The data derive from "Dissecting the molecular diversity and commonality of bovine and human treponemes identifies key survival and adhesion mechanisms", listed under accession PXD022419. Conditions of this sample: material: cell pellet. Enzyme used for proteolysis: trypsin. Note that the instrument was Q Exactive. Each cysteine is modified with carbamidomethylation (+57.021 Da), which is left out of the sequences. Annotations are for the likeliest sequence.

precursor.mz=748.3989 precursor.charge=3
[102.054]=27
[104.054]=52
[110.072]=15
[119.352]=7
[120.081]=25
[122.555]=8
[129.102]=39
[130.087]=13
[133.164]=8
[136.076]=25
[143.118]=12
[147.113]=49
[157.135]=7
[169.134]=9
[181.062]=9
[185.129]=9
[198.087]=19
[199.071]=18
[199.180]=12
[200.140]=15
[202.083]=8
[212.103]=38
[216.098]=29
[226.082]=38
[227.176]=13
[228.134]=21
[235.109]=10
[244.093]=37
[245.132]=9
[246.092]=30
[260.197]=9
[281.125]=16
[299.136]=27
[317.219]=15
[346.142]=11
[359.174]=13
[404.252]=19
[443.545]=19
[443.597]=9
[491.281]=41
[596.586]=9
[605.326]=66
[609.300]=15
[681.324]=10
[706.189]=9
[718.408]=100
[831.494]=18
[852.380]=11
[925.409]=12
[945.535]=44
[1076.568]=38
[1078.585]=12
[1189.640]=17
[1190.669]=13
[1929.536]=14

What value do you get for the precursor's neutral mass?
Neutral mass = 3 × (m/z − 1.00728) = 2242.175 Da.

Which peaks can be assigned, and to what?
| m/z | ion |
|---|---|
| 147.113 | y1 +K |
| 260.197 | y2 +I |
| 317.219 | y3 +G |
| 404.252 | y4 +S |
| 491.281 | y5 +S |
| 605.326 | y6 +N |
| 718.408 | y7 +L |
| 831.494 | y8 +I |
| 945.535 | y9 +N |
| 1076.568 | y10 +M |
| 244.093 | b2 +EN |
| 129.102 | y1-18 |
| 130.087 | y1-17 |
| 226.082 | b2-18 |
| 852.380 | b8-18 |
| 102.054 | a1 |
| 216.098 | a2 |
| 157.135 | AL-28 internal |
| 185.129 | AL internal |
| 199.180 | LI-28 internal |
| 200.140 | LN-28 internal |
| 202.083 | NS internal |
| 212.103 | NP internal |
| 227.176 | LI internal |
| 228.134 | LN internal |
| 245.132 | IM internal |
| 246.092 | MN internal |
| 281.125 | PNS-18 internal |
| 299.136 | PNS internal |
| 359.174 | IMN internal |
| 104.054 | Imm-M |

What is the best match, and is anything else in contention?
ENPNSLNTALIMNILNSSGIK (very high, 99%)

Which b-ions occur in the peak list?
b2.

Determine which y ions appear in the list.
y1, y2, y3, y4, y5, y6, y7, y8, y9 and y10.

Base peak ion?
The peak at m/z 718.408 is y7: the last 7 residues (LNSSGIK), charge 1+.

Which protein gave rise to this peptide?
DUF342 domain-containing protein (FUT82_06145, A0A0B7GQR1, Treponema phagedenis), residues 101 to 121.